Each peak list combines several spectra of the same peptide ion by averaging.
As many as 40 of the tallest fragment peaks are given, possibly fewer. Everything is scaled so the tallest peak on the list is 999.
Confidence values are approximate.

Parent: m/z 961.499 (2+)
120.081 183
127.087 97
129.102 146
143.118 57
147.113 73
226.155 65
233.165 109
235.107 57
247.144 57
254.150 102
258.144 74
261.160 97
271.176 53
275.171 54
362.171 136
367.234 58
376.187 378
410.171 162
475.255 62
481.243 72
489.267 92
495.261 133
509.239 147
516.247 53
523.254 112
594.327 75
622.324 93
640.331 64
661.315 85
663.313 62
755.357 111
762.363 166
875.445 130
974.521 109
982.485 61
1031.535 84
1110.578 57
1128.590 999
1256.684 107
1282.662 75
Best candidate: IFDFVK(+43.99)PGVITGDDVQK
P(correct): 99%
Modifications: carboxylation on K6 | Molecular formula: C88H136N20O28 | Theoretical neutral mass: 1920.9833 Da | Explained intensity: 81% | Order not shown by the fragments: I1-F2, G12-D13, D14-V15
Fragment matches:
| m/z | ion |
|---|---|
| 120.081 | F immonium |
| 129.102 | y1-H2O |
| 147.113 | y1 |
| 233.165 | a2 |
| 247.144 | internal-FV |
| 254.150 | internal-PGV |
| 258.144 | y2-NH3 |
| 261.160 | b2 |
| 275.171 | y2 |
| 362.171 | internal-DFV |
| 367.234 | internal-PGVI |
| 376.187 | b3 |
| 410.171 | internal-FDF |
| 489.267 | y4 |
| 495.261 | a4 |
| 509.239 | internal-FDFV |
| 523.254 | b4 |
| 594.327 | a5 |
| 622.324 | b5 |
| 661.315 | y6 |
| 762.363 | y7 |
| 875.445 | y8 |
| 974.521 | y9 |
| 1031.535 | y10 |
| 1110.578 | y11-H2O |
| 1128.590 | y11 |
| 1282.662 | y12-H2O |

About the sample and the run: Source organism: Escherichia coli. The technique used to fragment the peptides was HCD.